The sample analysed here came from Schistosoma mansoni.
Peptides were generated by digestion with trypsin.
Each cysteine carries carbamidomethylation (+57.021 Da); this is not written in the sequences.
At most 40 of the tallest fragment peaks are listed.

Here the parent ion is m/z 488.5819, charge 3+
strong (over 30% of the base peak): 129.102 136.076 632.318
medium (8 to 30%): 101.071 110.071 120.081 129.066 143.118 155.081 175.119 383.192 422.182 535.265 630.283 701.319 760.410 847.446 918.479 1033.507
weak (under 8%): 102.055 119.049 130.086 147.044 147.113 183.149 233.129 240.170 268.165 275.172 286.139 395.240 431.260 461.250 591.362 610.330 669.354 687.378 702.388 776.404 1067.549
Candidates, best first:
  YPGIDASKPISCR - 99%
Modifications: only the fixed ones
Formula: C63H102N18O20S
Calculated mass: 1462.7238 Da
Precursor error: +0.0 ppm
Cleavages seen: 8 of 12
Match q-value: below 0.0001
Taxon: Schistosoma mansoni
Peaks accounted for: 136.076 (immonium Y), 155.081 (internal PG), 175.119 (y1), 233.129 (a2), 268.165 (internal PGI), 286.139 (internal GID), 383.192 (internal PGID), 422.182 (y3), 535.265 (y4), 632.318 (y5), 760.410 (y6), 847.446 (y7), 918.479 (y8), 1033.507 (y9)